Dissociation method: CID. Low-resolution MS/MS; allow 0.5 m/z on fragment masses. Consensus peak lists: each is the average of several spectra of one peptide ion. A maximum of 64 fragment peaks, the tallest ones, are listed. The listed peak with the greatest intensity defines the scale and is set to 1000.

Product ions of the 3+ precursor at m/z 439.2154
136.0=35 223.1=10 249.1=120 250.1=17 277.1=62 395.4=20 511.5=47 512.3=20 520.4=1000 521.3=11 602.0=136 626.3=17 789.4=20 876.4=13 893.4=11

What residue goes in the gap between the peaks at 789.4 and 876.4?
The residue matching the gap of 87.0 is serine (S), residue mass 87.0.

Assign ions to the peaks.
136.0: Imm-Y; 249.1: a2; 277.1: b2; 511.5: y8-H2O^2; 520.4: y8^2; 602.0: y9^2; 626.3: y5; 789.4: y6; 876.4: y7

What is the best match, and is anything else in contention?
- LYYSYNDIHK | 99%